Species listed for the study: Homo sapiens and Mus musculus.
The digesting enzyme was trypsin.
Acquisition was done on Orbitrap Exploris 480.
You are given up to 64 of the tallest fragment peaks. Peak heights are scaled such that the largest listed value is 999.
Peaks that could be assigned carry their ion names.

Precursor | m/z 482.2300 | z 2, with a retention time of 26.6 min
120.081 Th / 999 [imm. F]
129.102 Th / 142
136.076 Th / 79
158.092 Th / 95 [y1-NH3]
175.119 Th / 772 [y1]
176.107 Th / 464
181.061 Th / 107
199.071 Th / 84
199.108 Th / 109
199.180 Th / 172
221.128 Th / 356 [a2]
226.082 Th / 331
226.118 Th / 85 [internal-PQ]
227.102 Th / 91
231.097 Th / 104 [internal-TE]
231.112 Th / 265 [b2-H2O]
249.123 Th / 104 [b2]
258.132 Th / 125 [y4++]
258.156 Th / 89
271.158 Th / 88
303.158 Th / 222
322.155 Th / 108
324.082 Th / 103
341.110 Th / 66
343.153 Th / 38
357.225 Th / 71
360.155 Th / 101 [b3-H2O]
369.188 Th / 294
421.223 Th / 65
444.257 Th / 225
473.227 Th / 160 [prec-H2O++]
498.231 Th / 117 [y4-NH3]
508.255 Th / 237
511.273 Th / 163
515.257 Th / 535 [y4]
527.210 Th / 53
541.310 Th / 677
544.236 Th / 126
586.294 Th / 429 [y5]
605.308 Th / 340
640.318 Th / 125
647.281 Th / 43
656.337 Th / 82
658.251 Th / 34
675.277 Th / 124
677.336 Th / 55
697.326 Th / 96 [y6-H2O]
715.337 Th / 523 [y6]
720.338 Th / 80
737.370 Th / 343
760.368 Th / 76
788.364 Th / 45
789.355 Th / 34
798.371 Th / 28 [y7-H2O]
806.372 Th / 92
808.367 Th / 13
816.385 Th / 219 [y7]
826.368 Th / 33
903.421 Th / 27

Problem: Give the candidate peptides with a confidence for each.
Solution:
* FTEAPQDR (near certain)

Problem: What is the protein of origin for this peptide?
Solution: WASH complex subunit 2A (WASHC2A, Q641Q2, Homo sapiens), residues 378 to 385.

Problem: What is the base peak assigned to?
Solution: m/z 120.081 represents imm. F, namely the immonium ion of phenylalanine.

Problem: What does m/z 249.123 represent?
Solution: m/z 249.123, ion b2, the first 2 residues (FT), charge 1+.